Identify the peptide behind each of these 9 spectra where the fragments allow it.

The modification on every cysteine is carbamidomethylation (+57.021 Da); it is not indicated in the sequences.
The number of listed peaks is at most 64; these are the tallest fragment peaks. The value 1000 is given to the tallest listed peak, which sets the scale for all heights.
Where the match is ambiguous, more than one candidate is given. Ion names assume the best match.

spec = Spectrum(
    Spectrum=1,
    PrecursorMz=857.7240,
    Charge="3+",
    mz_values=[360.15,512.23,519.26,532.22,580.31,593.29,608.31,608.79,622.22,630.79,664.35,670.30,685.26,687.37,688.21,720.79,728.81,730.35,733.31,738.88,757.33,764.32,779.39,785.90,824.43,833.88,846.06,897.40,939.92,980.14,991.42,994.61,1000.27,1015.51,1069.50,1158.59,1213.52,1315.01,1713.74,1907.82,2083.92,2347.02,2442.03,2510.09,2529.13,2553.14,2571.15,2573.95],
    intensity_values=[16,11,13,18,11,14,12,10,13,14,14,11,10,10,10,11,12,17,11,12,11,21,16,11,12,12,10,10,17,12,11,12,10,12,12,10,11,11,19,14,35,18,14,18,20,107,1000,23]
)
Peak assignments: 664.35 (y6+), 757.33 (y13++), 779.39 (y7+), 1015.51 (y9+), 1213.52 (y21-NH3++), 1907.82 (b16+), 2083.92 (y18+), 2571.15 (prec+)
Suggested sequence: KPFDPENTEEAEFHVDESTTVK with a sodium ion in place of a proton (+21.982 Da); the site is not settled
Assignment confidence: tentative
Close rivals: -

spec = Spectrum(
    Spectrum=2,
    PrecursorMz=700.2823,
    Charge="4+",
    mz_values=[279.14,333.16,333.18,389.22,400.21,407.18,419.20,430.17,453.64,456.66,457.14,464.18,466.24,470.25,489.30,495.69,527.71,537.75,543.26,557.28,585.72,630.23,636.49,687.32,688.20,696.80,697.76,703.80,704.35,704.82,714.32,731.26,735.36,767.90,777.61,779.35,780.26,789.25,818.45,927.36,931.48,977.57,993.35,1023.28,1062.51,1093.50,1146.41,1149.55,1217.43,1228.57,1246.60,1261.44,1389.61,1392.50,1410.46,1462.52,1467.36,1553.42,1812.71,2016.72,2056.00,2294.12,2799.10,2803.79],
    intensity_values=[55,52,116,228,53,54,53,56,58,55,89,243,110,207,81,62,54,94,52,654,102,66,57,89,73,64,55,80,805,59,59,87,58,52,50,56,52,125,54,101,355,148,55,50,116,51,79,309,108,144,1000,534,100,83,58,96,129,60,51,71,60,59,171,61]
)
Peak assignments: 279.14 (y5++), 333.18 (y3+), 389.22 (b3+), 400.21 (y7-H2O++), 430.17 (internal PSMN), 466.24 (y8++), 470.25 (y4+), 543.26 (internal PSMNL), 557.28 (y5+), 687.32 (y6-NH3+), 704.35 (y6+), 931.48 (y8+), 1062.51 (y9+), 1149.55 (y10+), 1246.60 (y11+), 1389.61 (y12-NH3+), 1392.50 (b11+)
Suggested sequence: LQFMVQGCENM(ox)CPSMNLFSHGTR with a calcium ion in place of two protons (+37.947 Da) (unlocalised)
Assignment confidence: tentative
Close rivals: LQFM(ox)VQGCENMCPSMNLFSHGTR + a calcium ion in place of two protons (+37.947 Da) (site open), tentative
Localization is not certain.

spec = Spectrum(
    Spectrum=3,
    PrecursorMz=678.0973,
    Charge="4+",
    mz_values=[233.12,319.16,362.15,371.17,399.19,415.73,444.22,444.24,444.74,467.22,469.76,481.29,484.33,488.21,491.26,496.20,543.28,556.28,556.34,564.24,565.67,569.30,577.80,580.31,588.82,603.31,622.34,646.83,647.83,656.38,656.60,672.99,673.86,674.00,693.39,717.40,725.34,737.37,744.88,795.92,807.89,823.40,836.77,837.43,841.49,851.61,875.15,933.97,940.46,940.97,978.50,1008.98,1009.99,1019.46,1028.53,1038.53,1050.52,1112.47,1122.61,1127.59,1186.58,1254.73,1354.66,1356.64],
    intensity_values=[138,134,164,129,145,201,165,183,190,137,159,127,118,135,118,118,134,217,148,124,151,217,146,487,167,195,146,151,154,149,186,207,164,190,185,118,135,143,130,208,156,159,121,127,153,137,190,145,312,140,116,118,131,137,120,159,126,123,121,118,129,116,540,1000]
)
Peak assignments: 319.16 (y3+), 415.73 (b7++), 444.24 (b8++), 444.74 (b8++ 13C), 467.22 (b4+), 569.30 (y11-NH3++), 577.80 (y11++), 580.31 (b5+), 672.99 (y19+++), 693.39 (b6+), 940.46 (y18++), 1008.98 (y19++), 1050.52 (b9+), 1186.58 (y22++)
Suggested sequence: SHIEIIHGYATFADGPRPTVEVN(deam)GK
Assignment confidence: speculative
Close rivals: -

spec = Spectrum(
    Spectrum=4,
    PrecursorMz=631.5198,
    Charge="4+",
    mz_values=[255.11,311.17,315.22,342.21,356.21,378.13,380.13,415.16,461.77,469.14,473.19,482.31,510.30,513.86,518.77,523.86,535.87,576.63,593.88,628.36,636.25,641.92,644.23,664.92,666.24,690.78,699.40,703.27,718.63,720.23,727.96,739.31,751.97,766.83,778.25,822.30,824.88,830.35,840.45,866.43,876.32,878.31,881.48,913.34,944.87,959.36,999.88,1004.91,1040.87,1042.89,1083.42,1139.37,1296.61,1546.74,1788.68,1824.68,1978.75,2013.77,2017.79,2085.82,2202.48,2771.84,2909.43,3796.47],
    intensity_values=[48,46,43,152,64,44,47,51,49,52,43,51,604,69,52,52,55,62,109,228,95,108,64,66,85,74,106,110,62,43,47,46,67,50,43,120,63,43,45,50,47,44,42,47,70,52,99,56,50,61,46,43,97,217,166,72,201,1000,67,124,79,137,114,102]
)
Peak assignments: 342.21 (b4+), 482.31 (a6+), 510.30 (b6+), 628.36 (y6+), 699.40 (y7+), 1004.91 (b18++), 1042.89 (y18++), 1824.68 (b16+), 2013.77 (y17+)
Suggested sequence: KAAAPAPEEEMDECEQALAAEPK, carrying a calcium ion in place of two protons (+37.947 Da) at an undetermined site
Assignment confidence: tentative
Close rivals: -

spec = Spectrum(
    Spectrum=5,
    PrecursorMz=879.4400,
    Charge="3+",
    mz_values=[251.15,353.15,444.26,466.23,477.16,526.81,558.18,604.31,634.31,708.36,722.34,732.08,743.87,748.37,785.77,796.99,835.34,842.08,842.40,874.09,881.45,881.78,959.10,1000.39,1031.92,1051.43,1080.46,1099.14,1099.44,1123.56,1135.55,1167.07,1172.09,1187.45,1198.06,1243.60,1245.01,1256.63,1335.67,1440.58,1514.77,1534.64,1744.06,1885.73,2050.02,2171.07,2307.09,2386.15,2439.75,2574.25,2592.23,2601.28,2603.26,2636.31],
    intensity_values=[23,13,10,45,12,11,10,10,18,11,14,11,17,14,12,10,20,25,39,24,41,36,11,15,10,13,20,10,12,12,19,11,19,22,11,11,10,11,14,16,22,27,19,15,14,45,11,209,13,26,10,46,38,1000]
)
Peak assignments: 251.15 (b2+), 466.23 (b5+), 743.87 (b16++), 748.37 (b8+), 1172.09 (b24++), 1335.67 (y13+), 2171.07 (y21+), 2386.15 (y24+), 2636.31 (prec+)
Suggested sequence: LHGGTPANFLDVGGGATVQQVTEAFK and a sodium ion in place of a proton (+21.982 Da), position not fixed by the fragments
Assignment confidence: tentative
Close rivals: -

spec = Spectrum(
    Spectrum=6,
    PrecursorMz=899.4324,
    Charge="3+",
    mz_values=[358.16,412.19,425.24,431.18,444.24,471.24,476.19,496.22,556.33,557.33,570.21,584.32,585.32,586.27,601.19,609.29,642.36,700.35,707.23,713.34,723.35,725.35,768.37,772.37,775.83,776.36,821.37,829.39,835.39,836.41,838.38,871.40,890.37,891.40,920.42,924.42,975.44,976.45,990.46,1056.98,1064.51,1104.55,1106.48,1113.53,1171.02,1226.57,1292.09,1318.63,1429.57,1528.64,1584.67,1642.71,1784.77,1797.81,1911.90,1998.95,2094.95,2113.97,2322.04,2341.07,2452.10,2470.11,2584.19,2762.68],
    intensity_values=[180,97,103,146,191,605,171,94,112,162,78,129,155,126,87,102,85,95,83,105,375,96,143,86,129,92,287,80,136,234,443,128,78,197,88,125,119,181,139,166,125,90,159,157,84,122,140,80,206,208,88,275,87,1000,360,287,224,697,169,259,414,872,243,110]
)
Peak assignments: 471.24 (b4+), 556.33 (a5+), 584.32 (b5+), 723.35 (y6+), 768.37 (b7-H2O+), 821.37 (y13++), 838.38 (y7+), 975.44 (y8+), 990.46 (y17-H2O++), 1056.98 (y18++), 1106.48 (y9+), 1113.53 (y19++), 1171.02 (y20++), 1226.57 (y21-H2O++), 1292.09 (y22++), 1429.57 (y11+), 1528.64 (y12+), 1797.81 (y15+), 2094.95 (y18-H2O+), 2341.07 (y20+), 2452.10 (y21-H2O+), 2470.11 (y21+)
Suggested sequence: ILEDLDSLGVLVCYMHN(deam)HNHSTK
Assignment confidence: good
Close rivals: -

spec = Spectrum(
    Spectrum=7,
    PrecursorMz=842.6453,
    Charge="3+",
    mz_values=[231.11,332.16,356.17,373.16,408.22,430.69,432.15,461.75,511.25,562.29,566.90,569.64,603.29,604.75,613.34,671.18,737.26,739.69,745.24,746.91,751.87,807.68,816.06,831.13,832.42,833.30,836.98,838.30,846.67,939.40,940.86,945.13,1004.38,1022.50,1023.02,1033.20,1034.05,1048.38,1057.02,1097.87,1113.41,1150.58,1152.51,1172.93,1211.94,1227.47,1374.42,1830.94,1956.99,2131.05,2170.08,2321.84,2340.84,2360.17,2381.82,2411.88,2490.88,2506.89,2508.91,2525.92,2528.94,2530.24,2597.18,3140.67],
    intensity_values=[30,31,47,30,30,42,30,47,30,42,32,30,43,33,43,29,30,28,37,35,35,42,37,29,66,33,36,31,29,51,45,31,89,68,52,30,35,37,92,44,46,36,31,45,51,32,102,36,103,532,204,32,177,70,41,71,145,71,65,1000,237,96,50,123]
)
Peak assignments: 432.15 (b4+), 836.98 (prec-NH3+++), 1004.38 (y17++), 1113.41 (y19++), 1152.51 (y10+), 1374.42 (b12+), 2340.84 (y20+), 2411.88 (y21+), 2525.92 (prec+)
Suggested sequence: NADMSEDMQQDAVDCATQAMEK and a calcium ion in place of two protons (+37.947 Da), position not fixed by the fragments
Assignment confidence: tentative
Close rivals: -

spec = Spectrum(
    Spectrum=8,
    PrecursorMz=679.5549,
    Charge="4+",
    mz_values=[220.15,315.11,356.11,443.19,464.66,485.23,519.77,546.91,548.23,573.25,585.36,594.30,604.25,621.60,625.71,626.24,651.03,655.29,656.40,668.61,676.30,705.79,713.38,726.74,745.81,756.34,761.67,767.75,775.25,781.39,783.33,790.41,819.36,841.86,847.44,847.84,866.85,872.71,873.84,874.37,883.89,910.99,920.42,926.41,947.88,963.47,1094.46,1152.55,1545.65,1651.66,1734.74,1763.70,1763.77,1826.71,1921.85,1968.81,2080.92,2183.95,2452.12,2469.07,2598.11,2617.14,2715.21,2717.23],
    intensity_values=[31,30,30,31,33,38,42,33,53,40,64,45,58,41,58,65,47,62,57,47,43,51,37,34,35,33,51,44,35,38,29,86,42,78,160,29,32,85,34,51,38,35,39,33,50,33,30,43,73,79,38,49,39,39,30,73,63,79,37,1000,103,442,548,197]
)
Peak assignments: 594.30 (y4+), 761.67 (y20+++), 790.41 (y6+), 819.36 (b8-NH3+), 841.86 (b15++), 847.44 (y7+), 872.71 (y23+++), 883.89 (y15++), 1152.55 (y10-H2O+), 1545.65 (b14+), 2080.92 (y18+), 2469.07 (y22+), 2598.11 (y23-H2O+), 2715.21 (prec+)
Suggested sequence: VFGETTNSLSVAWDHADGPVQQYR plus a calcium ion in place of two protons (+37.947 Da), site not determined
Assignment confidence: tentative
Close rivals: -

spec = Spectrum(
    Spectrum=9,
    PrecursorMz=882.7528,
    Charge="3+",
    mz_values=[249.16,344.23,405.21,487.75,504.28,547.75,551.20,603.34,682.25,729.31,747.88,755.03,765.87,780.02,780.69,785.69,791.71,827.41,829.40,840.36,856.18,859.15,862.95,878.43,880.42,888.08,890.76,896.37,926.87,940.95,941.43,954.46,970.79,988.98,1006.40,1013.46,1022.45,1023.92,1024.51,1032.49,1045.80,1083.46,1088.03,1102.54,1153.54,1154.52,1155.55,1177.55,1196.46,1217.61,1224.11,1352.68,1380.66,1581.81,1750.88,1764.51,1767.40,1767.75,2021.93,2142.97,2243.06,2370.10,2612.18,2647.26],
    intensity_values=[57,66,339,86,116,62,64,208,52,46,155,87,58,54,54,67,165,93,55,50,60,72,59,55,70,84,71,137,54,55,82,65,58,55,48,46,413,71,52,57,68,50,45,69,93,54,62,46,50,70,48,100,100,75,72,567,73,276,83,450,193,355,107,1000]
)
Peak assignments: no ion series assigned
Suggested sequence: not identified

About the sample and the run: Organism(s): Mus musculus. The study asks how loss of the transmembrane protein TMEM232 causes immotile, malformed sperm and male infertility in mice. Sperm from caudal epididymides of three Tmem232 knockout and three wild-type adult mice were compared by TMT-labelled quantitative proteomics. Peptides were produced with trypsin as the protease. Source instrument: timsTOF Pro. The software merged each recognised isotope cluster into one peak at charge 1.